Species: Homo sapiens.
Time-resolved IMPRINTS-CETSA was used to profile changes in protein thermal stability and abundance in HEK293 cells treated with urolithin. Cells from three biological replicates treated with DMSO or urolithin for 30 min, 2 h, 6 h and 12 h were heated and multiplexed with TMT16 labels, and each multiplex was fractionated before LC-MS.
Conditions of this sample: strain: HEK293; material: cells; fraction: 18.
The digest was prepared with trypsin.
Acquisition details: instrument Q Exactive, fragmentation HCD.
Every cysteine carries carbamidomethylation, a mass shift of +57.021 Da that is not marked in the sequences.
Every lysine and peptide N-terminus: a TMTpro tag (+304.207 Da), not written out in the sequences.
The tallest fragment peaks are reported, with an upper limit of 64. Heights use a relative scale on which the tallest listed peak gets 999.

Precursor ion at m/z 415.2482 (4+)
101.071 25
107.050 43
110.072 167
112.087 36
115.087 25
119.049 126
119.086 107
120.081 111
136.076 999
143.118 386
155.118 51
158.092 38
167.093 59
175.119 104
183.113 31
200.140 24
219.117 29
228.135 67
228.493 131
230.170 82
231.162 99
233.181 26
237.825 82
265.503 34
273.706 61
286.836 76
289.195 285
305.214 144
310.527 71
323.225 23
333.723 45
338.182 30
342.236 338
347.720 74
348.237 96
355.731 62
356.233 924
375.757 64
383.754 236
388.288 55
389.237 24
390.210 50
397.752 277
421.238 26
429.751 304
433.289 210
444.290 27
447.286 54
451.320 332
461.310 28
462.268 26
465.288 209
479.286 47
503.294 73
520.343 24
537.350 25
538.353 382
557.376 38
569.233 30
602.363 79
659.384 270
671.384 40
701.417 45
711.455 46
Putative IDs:
  RIHM(ox)VYSK	high
PTMs: oxidation on M4 | Formula: C62[13C]14H126N16[15N]4O18S | Bonds covered: 6 of 7 | Species: Homo sapiens | Observed mass: 1656.964 Da
Fragment assignments:
451.320  y1+
538.353  y2+
701.417  y3+
231.162  b1++
711.455  b3+
356.233  b3++
237.825  b3+++
429.751  b4++
286.836  b4+++
479.286  b5++
520.343  y2-H2O+
557.376  b2-NH3+
347.720  b3-NH3++
421.238  b4-NH3++
110.072  H immonium
112.087  R-NH3 immonium
136.076  Y immonium
305.214  cleaved tag